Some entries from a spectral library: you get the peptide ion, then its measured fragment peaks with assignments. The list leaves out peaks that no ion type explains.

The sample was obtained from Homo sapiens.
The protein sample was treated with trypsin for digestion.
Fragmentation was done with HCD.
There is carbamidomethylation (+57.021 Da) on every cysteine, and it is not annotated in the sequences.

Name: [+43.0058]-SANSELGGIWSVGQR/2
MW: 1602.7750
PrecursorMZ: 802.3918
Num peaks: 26
184.072 8 b2-H2O
186.087 4 int. AN
202.082 7 b2
273.119 11 int. ANS
303.176 5 y2
313.113 3 int. NSE-H2O
316.125 19 b3
331.124 4 int. NSE
360.197 39 y3
385.144 16 b4-H2O
403.156 13 b4
459.266 13 y4
514.188 28 b5-H2O
532.199 14 b5
546.298 34 y5
628.261 4 b6-NH3
645.280 8 b6
732.377 58 y6
759.325 10 b8
845.460 10 y7
902.479 27 y8
959.503 100 y9
1058.480 4 b10
1072.587 52 y10
1201.632 16 y11
1288.663 14 y12
Confidence: 0.99

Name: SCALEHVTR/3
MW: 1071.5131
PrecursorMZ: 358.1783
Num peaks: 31
110.071 35 imm. H
133.043 15 imm. C(cam)
157.133 69 int. AL-CO
175.119 45 y1
185.128 20 int. AL
204.080 38 int. CA-CO
209.140 8 int. HV-CO
220.075 13 a2
232.075 24 int. CA
237.134 10 int. HV
243.134 9 int. LE
248.069 17 b2
249.098 21 int. EH-H2O
256.650 76 y4++
259.140 8 y2-NH3
267.108 18 int. EH
276.166 51 y2
312.166 33 y5-H2O++
321.172 21 y5++
345.158 13 int. CAL
366.177 8 int. EHV
375.234 88 y3
377.713 26 y6++
413.232 31 y7++
451.228 7 int. ALEH
484.734 8 y8-NH3++
512.293 100 y4
623.325 15 y5-H2O
641.335 96 y5
754.419 33 y6
825.457 8 y7
Confidence: 0.99